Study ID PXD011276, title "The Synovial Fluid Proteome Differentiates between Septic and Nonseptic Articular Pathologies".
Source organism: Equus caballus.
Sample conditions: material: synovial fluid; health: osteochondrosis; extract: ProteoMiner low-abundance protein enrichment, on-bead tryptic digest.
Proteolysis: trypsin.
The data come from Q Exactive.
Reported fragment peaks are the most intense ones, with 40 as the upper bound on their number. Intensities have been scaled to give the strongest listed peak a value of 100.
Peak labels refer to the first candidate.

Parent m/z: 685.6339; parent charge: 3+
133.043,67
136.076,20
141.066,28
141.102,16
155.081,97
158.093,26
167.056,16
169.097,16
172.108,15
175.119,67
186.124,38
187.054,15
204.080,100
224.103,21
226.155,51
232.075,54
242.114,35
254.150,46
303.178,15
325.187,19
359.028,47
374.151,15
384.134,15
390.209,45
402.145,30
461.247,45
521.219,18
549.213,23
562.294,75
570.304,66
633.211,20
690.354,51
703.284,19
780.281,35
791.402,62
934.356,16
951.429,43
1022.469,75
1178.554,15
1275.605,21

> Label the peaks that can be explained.
y1 at 175.119, y3 at 303.178, y4 at 390.209, y5 at 461.247, y6 at 562.294, y7 at 690.354, y8 at 791.402, y9 at 951.429, y10 at 1022.469, y12 at 1178.554, y13 at 1275.605, b2 at 232.075, b6 at 633.211, b7 at 780.281, b9 at 934.356, y1-NH3 at 158.093, a1 at 133.043, a2 at 204.080, internal AP-CO at 141.102, internal PG at 155.081, internal AP at 169.097, internal PGS-H2O at 224.103, internal PGS at 242.114, internal PGV at 254.150, internal PGVA at 325.187, internal PGSC(cam) at 402.145, internal PGSC(cam)F at 549.213

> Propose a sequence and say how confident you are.
C(cam)APGSC(cam)FPGVAC(cam)TQTASGAR
Certainty: confident